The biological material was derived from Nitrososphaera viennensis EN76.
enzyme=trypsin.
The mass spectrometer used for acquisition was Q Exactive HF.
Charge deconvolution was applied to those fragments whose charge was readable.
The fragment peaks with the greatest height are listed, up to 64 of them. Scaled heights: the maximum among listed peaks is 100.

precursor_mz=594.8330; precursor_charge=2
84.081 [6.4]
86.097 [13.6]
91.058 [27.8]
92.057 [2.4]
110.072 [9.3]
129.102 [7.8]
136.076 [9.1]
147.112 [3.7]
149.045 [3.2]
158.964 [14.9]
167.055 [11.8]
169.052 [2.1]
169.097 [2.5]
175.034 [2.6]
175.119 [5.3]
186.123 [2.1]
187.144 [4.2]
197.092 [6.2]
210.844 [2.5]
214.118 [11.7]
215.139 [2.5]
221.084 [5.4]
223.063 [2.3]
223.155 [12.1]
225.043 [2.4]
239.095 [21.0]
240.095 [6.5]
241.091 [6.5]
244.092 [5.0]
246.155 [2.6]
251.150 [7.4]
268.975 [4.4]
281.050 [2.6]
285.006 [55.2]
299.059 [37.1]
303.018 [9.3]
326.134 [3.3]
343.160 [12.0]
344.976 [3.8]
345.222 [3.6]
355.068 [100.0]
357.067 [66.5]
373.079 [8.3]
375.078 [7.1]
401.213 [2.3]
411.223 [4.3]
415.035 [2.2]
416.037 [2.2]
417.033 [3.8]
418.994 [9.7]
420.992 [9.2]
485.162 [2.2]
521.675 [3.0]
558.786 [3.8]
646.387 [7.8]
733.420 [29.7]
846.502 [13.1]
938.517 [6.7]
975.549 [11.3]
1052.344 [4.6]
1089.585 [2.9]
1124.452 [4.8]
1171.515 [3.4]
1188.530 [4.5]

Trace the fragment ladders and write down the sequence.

Taking the precursor at m/z 594.8330 with its charge of 2+, we get a neutral mass of 1187.651 Da.

The y ions, taken from the C-terminus, build up from water plus a proton (19.018):
y1 175.119: +156.101 = R
y2 246.155: +71.036 = A
y3 345.222: +99.067 = V
y ion 646.387: +301.165 = a gap of unknown composition
y ion 733.420: +87.033 = S
y ion 846.502: +113.082 = L/I
y ion 975.549: +129.047 = E
y ion 1089.585: +114.036 = N
Taking the last y ion from MH+ leaves 99.07 = V

Reading the b ions from the N-terminus, with a proton (1.007) as the start:
b2 214.118: +213.111 = possibly G + R, or N + V
b3 343.160: +129.042 = E

From these steps alone: VNELS<gap 301.165>VAR. Any L could be I.

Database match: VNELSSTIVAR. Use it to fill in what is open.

STI weighs 301.164, for the gap of 301.165.
Total: 1187.651 Da calculated, 1187.651 Da from the precursor.

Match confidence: 0.99
Peaks accounted for: 733.420 (y7+) | 86.097 (imm L/I) | 846.502 (y8+) | 343.160 (b3+) | 214.118 (b2+) | 975.549 (y9+) | 646.387 (y6+) | 197.092 (b2-NH3+) | 175.119 (y1+) | 345.222 (y3+) | 326.134 (b3-NH3+) | 1089.585 (y10+) | 246.155 (y2+) | 186.123 (a2+)